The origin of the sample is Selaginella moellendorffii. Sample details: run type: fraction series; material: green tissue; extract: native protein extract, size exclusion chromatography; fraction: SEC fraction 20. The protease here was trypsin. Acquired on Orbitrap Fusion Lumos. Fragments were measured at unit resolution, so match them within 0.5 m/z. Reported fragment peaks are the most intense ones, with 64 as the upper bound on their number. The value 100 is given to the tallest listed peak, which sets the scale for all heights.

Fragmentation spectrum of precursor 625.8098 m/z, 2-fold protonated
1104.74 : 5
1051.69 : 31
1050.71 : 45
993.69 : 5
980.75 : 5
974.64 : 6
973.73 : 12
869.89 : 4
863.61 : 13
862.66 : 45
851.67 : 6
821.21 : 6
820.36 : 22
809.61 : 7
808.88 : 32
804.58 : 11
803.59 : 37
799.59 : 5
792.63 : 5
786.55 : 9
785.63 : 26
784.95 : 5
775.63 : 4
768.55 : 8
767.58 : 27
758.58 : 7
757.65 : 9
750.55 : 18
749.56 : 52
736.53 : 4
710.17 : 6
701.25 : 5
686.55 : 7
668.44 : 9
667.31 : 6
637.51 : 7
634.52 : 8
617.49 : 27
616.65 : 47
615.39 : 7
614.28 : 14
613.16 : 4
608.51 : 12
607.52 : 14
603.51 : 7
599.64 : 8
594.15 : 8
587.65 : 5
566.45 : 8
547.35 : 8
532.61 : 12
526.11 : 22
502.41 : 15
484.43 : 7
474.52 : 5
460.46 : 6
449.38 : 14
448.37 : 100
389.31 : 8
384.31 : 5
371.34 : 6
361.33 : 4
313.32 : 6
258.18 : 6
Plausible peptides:
  SIGMIDSVPGM[+15.9949]K (very strong)
Chemical formula: C52H91N13O18S2
Monoisotopic mass: 1249.6046 Da
Mass error: +0.3 ppm
Matched intensity: 62%
Backbone bonds with an ion: 8 of 11
Taxon: Selaginella moellendorffii
Observed mass: 1249.605 Da
Residues the ladder does not order: S1-I2, P9-M11
Annotated peaks: 258.18 is b3, 361.33 is a4, 371.34 is b4-H2O, 389.31 is b4, 448.37 is y4, 449.38 is y4 13C, 474.52 is a5, 484.43 is b5-H2O, 502.41 is b5, 526.11 is y10(2+), 547.35 is y5, 616.65 is p-H2O(2+), 634.52 is y6, 686.55 is b7-H2O, 749.56 is y7, 750.55 is y7 13C, 775.63 is a8, 785.63 is b8-H2O, 786.55 is b8-H2O 13C, 803.59 is b8, 804.58 is b8 13C, 862.66 is y8, 863.61 is y8 13C, 993.69 is y9, 1050.71 is y10, 1051.69 is y10 13C, 1104.74 is b11